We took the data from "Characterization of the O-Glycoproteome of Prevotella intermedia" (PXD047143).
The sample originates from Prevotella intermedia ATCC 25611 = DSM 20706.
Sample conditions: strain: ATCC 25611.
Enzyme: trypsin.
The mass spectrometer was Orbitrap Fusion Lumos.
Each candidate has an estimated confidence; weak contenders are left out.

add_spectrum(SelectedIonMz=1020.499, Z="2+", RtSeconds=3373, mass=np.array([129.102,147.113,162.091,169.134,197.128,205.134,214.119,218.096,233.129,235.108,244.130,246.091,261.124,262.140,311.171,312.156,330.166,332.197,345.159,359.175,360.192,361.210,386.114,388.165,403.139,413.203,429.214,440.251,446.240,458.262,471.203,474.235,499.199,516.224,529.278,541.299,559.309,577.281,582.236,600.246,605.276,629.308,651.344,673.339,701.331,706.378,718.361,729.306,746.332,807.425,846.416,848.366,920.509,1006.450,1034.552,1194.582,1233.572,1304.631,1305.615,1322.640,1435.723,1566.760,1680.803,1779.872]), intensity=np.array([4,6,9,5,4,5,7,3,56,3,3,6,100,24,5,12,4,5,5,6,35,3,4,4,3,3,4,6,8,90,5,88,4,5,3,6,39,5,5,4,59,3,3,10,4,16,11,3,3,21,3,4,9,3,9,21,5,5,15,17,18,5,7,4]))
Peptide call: [Delta:H(2)C(2)]-YAVNMLQC[Carbamidomethyl]NLTFTPVDK
Match confidence: 0.90
Modifications: an acetaldehyde adduct on the N-terminus and carbamidomethylation on C8
Calculated mass: 2038.9856 Da
Intensity explained: 92%
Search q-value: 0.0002
Observed mass: 2038.983 Da
Peak identities:
| m/z | ion |
|---|---|
| 129.102 | y1-18 |
| 147.113 | y1 |
| 162.091 | a1 |
| 169.134 | internal PV-28 |
| 197.128 | internal PV |
| 214.119 | internal VN |
| 218.096 | internal NM-28 |
| 233.129 | a2 |
| 244.130 | y2-18 |
| 246.091 | internal NM |
| 261.124 | b2 |
| 262.140 | y2 |
| 312.156 | internal PVD |
| 332.197 | a3 |
| 345.159 | internal VNM |
| 359.175 | internal NML |
| 360.192 | b3 |
| 361.210 | y3 |
| 388.165 | internal C[Carbamidomethyl]NL |
| 403.139 | internal QC[Carbamidomethyl]N |
| 413.203 | internal TPVD |
| 440.251 | y4-18 |
| 446.240 | a4 |
| 458.262 | y4 |
| 474.235 | b4 |
| 516.224 | internal LQC[Carbamidomethyl]N |
| 541.299 | y5-18 |
| 559.309 | y5 |
| 577.281 | a5 |
| 605.276 | b5 |
| 701.331 | b6-17 |
| 706.378 | y6 |
| 718.361 | b6 |
| 807.425 | y7 |
| 846.416 | b7 |
| 920.509 | y8 |
| 1006.450 | b8 |
| 1034.552 | y9 |
| 1194.582 | y10 |
| 1233.572 | b10 |
| 1304.631 | y11-18 |
| 1305.615 | y11-17 |
| 1322.640 | y11 |
| 1435.723 | y12 |
| 1566.760 | y13 |
| 1680.803 | y14 |
| 1779.872 | y15 |